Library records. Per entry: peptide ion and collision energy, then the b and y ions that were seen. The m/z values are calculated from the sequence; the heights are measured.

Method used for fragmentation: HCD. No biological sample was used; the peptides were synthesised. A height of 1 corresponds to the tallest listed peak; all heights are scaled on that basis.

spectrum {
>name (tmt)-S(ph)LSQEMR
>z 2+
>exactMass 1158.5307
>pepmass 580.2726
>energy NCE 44
175.119 <1.00> <y1>
306.159 <0.84> <y2>
397.169 <0.07> <b1>
435.202 <0.08> <y3>
563.261 <0.06> <y4>
650.293 <0.12> <y5>
725.343 <0.01> <b4>
763.377 <0.08> <y6>
854.386 <0.01> <b5>
}

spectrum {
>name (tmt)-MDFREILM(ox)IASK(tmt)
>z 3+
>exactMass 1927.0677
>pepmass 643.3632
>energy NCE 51
361.211 <0.22> <b1>
376.276 <0.45> <y1>
390.207 <0.17> <b4++>
454.729 <0.19> <b5++>
463.308 <0.32> <y2>
476.238 <1.00> <b2>
511.271 <0.11> <b6++>
534.345 <0.29> <y3>
567.813 <0.08> <b7++>
623.306 <0.18> <b3>
641.330 <0.03> <b8++>
647.429 <0.12> <y4>
779.407 <0.02> <b4>
908.450 <0.04> <b5>
1021.534 <0.03> <b6>
}

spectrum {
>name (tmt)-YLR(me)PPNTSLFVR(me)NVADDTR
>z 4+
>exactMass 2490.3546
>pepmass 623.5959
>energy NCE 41
175.119 <0.16> <y1>
276.167 <1.00> <y2>
338.721 <0.02> <b3++>
391.194 <0.08> <y3>
393.234 <0.12> <b1>
492.795 <0.01> <b6++>
506.221 <0.02> <y4>
506.318 <0.08> <b2>
530.281 <0.03> <y9++>
543.319 <0.07> <b7++>
568.005 <0.02> <b12+++>
577.258 <0.06> <y5>
586.835 <0.07> <b8++>
603.815 <0.06> <y10++>
605.983 <0.05> <y16+++>
606.019 <0.02> <b13+++>
639.042 <0.01> <b14+++>
643.377 <0.11> <b9++>
660.357 <0.07> <y11++>
676.326 <0.02> <y6>
701.063 <0.11> <b16+++>
703.873 <0.02> <y12++>
716.911 <0.09> <b10++>
739.406 <0.19> <b17+++>
754.397 <0.02> <y13++>
766.445 <0.03> <b11++>
790.369 <0.04> <y7>
811.418 <0.02> <y14++>
859.945 <0.03> <y15++>
908.471 <0.02> <y16++>
1285.747 <0.05> <b9>
}

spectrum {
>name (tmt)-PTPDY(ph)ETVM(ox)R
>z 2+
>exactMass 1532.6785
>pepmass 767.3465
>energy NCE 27
175.119 <0.52> <y1>
322.154 <0.30> <y2>
428.271 <1.00> <b2>
522.270 <0.35> <y4>
640.350 <0.88> <b4>
894.343 <0.57> <y6>
1012.423 <0.32> <b6>
1106.422 <0.49> <y8>
1113.470 <0.08> <b7>
1212.539 <0.22> <b8>
1359.574 <0.20> <b9>
}

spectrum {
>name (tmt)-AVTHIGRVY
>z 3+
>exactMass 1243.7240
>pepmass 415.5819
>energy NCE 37
182.081 <0.05> <y1>
281.150 <0.06> <y2>
301.207 <0.62> <b1>
319.695 <0.09> <b4++>
372.711 <0.07> <y6++>
376.237 <0.01> <b5++>
400.276 <0.90> <b2>
404.748 <0.01> <b6++>
437.251 <0.03> <y3>
494.272 <0.84> <y4>
501.323 <1.00> <b3>
607.356 <0.87> <y5>
638.382 <0.12> <b4>
744.415 <0.13> <y6>
845.463 <0.04> <y7>
}

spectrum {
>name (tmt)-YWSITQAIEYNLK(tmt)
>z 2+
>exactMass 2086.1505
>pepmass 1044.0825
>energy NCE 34
376.276 <1.00> <y1>
393.234 <0.85> <b1>
489.360 <0.38> <y2>
579.313 <0.38> <b2>
603.403 <0.31> <y3>
666.345 <0.62> <b3>
766.466 <0.38> <y4>
779.429 <0.31> <b4>
880.477 <0.31> <b5>
895.509 <0.31> <y5>
1192.656 <0.15> <b8>
1207.688 <0.08> <y8>
1308.736 <0.23> <y9>
1321.699 <0.08> <b9>
}

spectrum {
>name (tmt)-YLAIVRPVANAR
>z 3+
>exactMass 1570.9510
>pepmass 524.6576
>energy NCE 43
175.119 <0.44> <y1>
246.156 <0.06> <y2>
314.182 <0.07> <y6++>
360.199 <0.04> <y3>
392.233 <0.09> <y7++>
393.234 <0.29> <b1>
431.236 <0.18> <y4>
441.767 <0.02> <y8++>
473.308 <0.14> <b6++>
498.309 <0.04> <y9++>
506.318 <0.50> <b2>
530.305 <0.14> <y5>
533.828 <0.06> <y10++>
571.368 <0.08> <b8++>
577.355 <1.00> <b3>
590.370 <0.10> <y11++>
606.887 <0.10> <b9++>
627.357 <0.95> <y6>
663.908 <0.18> <b10++>
690.439 <0.46> <b4>
699.427 <0.07> <b11++>
789.507 <0.14> <b5>
}

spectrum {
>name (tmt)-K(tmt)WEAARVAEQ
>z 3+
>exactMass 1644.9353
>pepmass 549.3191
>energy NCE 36
147.076 <0.91> <y1>
276.119 <0.11> <y2>
294.218 <0.83> <b1++>
347.156 <0.05> <y3>
387.257 <0.23> <b2++>
451.779 <0.85> <b3++>
487.297 <0.48> <b4++>
522.816 <0.35> <b5++>
587.428 <0.06> <b1>
600.866 <0.14> <b6++>
602.326 <0.03> <y5>
650.401 <0.11> <b7++>
673.363 <0.15> <y6>
685.919 <0.09> <b8++>
744.400 <1.00> <y7>
750.440 <0.20> <b9++>
873.442 <0.14> <y8>
1059.522 <0.29> <y9>
}

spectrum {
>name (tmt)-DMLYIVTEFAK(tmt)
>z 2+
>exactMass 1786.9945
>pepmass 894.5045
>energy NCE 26
345.197 <0.44> <b1>
376.276 <0.56> <y1>
447.313 <0.38> <y2>
476.238 <0.42> <b2>
589.322 <0.85> <b3>
594.381 <0.55> <y3>
723.424 <0.28> <y4>
752.385 <0.78> <b4>
824.472 <0.87> <y5>
865.469 <0.93> <b5>
923.540 <1.00> <y6>
964.538 <0.64> <b6>
1036.624 <0.55> <y7>
1065.585 <0.18> <b7>
1194.628 <0.29> <b8>
1199.687 <0.60> <y8>
1312.771 <0.18> <y9>
1341.696 <0.17> <b9>
1412.733 <0.22> <b10>
1443.812 <0.19> <y10>
}

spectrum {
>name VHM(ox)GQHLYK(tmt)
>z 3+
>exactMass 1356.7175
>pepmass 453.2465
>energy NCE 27
237.135 <0.46> <b2>
353.658 <0.30> <b6++>
376.276 <0.36> <y1>
395.245 <0.13> <y4++>
410.200 <0.24> <b7++>
487.785 <0.16> <y6++>
539.339 <0.91> <y2>
561.302 <1.00> <y7++>
629.832 <0.17> <y8++>
652.423 <0.11> <y3>
706.309 <0.17> <b6>
}

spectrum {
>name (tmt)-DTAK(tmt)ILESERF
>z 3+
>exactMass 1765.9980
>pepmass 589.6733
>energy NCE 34
166.086 <0.14> <y1>
322.187 <0.31> <y2>
345.197 <0.37> <b1>
437.774 <0.43> <b4++>
446.245 <0.07> <b2>
451.230 <0.03> <y3>
494.316 <0.53> <b5++>
517.282 <0.09> <b3>
538.262 <0.29> <y4>
550.858 <0.49> <b6++>
615.379 <1.00> <b7++>
625.869 <0.04> <y8++>
658.895 <0.37> <b8++>
661.388 <0.09> <y9++>
667.305 <0.11> <y5>
711.911 <0.44> <y10++>
723.416 <0.59> <b9++>
780.389 <0.10> <y6>
893.473 <0.07> <y7>
}

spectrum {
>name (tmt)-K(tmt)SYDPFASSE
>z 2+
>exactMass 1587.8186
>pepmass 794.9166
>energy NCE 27
148.060 <0.05> <y1>
235.092 <0.12> <y2>
322.124 <0.05> <y3>
393.162 <0.02> <y4>
525.305 <0.12> <b5++>
587.428 <0.05> <b1>
598.839 <0.56> <b6++>
634.358 <1.00> <b7++>
637.283 <0.39> <y6>
677.874 <0.61> <b8++>
721.390 <0.27> <b9++>
837.523 <0.05> <b3>
952.550 <0.59> <b4>
1196.672 <0.07> <b6>
1267.709 <0.05> <b7>
}